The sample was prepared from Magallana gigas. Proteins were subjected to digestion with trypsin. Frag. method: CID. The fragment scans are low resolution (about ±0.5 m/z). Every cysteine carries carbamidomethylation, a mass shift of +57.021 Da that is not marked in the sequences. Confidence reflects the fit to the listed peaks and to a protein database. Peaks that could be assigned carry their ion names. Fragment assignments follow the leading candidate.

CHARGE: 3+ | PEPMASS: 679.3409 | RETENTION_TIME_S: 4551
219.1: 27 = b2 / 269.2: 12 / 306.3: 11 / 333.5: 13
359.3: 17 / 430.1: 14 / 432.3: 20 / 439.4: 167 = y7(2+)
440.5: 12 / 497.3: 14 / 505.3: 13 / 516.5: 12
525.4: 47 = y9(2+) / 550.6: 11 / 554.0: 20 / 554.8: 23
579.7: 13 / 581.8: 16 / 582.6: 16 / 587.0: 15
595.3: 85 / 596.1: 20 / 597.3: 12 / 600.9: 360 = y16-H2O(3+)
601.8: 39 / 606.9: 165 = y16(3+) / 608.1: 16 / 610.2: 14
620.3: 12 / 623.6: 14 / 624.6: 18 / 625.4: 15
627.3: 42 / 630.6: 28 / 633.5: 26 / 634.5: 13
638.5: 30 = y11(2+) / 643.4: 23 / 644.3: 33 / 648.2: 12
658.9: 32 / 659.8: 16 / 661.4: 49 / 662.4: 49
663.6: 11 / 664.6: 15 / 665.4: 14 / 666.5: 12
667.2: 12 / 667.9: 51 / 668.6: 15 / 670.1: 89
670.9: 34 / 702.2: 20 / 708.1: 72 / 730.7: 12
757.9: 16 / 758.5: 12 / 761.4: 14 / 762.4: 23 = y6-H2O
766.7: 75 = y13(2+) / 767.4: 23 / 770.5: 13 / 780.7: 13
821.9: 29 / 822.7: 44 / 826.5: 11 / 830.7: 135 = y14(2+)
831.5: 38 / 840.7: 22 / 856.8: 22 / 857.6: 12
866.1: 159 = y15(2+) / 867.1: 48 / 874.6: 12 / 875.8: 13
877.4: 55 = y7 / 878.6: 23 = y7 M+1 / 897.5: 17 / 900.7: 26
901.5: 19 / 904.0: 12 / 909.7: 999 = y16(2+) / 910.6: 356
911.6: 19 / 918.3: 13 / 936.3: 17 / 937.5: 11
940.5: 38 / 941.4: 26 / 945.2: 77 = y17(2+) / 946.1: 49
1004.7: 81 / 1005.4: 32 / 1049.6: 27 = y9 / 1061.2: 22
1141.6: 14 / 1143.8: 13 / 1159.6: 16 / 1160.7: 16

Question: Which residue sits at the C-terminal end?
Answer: Lysine (K).

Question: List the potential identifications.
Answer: FASAQQQLLGDPDFNKEK - 0.99